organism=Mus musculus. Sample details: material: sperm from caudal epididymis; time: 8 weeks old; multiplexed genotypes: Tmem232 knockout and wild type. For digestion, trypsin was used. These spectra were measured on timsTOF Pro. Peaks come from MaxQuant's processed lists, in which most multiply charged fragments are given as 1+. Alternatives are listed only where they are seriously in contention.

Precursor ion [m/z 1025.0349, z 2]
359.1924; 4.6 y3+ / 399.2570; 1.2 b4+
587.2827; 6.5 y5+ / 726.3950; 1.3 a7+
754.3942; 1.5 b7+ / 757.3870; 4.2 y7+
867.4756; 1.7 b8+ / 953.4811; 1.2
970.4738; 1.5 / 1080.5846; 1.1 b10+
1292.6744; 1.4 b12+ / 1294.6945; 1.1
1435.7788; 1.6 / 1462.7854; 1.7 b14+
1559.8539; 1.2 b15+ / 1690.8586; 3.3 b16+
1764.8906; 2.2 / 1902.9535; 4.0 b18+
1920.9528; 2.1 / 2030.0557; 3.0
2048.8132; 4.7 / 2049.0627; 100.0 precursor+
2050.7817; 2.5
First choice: SVVLMSHLGRPDGIPMPDK
Certainty: very high
Modifications: none | Theoretical neutral mass: 2048.0547 Da | Precursor error: +0.3 ppm | Intensity explained: 87% | Backbone bonds with an ion: 9 of 18 | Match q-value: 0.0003 | Protein: Phosphoglycerate kinase 2 (Pgk2, P09041) | Residues: 57-75 | Organism: Mus musculus